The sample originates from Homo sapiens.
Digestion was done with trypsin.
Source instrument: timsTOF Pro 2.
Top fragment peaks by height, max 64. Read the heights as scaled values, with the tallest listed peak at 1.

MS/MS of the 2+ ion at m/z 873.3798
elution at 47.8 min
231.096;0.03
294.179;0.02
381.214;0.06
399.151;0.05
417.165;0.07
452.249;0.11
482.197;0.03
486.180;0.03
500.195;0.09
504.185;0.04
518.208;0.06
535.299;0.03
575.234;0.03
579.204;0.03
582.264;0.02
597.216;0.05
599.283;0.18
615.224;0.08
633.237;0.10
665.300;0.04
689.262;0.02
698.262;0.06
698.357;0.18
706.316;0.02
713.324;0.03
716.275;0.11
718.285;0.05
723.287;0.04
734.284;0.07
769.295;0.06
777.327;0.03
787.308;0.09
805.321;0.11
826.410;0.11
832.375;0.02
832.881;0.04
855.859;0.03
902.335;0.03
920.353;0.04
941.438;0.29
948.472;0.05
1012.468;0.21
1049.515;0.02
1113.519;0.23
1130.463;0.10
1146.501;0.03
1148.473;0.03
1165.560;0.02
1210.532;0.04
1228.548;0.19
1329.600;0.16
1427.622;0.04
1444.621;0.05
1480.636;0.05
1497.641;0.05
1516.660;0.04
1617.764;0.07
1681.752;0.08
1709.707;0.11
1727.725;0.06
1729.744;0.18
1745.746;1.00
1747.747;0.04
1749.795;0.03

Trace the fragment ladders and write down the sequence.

The precursor, m/z 873.3798 with charge state 2+, has neutral mass 1744.745 Da.

Reading from the C-terminal end, the y series starts at water plus a proton (19.018):
y2 294.179: +275.161 = a gap that could be F + K
y3 381.214: +87.035 = S
y4 452.249: +71.035 = A
y5 599.283: +147.034 = M(+15.99)
y6 698.357: +99.074 = V
y7 826.410: +128.053 = Q
y8 941.438: +115.028 = D
y9 1012.468: +71.030 = A
y10 1113.519: +101.051 = T
y11 1228.548: +115.029 = D
y12 1329.600: +101.052 = T
y13 1444.621: +115.021 = D
Final y -> MH+: 301.13 = a gap of unknown composition

b series | from N-terminus | start H+ (1.007):
b2 231.096: +230.089 = a gap that could be E + T
b? 417.165: +186.069 = a gap that could be W, or A + D, or E + G
b? 518.208: +101.043 = T
b? 633.237: +115.029 = D
b? 734.284: +101.047 = T
b? 805.321: +71.037 = A
b? 920.353: +115.032 = D

Between the cleavages of b 231.096 and y 1444.621, by the precursor mass: 71.04 = A

Result: {230.089}ADTDTADQVM(ox)AS{275.161}, incomplete where a mass is shown.

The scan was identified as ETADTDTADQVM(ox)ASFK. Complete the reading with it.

230.089 = ET (calculated 230.090)
275.161 = FK (calculated 275.163)
Peptide mass: 1744.746 Da (calculated).

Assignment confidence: very high, 99%
Peaks accounted for: b2 = 231.096, y2 = 294.179, y3 = 381.214, b4-H2O = 399.151, b4 = 417.165, y4 = 452.249, b5-H2O = 500.195, b5 = 518.208, y5-NH3 = 582.264, y5 = 599.283, b6-H2O = 615.224, b6 = 633.237, y12++ = 665.300, y6 = 698.357, b7-H2O = 716.275, b7 = 734.284, a8 = 777.327, b8-H2O = 787.308, b8 = 805.321, y7 = 826.410, b9-H2O = 902.335, b9 = 920.353, y8 = 941.438, y9-CH4SO = 948.472, y9 = 1012.468, y10 = 1113.519, b11-NH3 = 1130.463, y11-H2O = 1210.532, y11 = 1228.548, y12 = 1329.600, y13 = 1444.621, y14-H2O = 1497.641, prec = 1745.746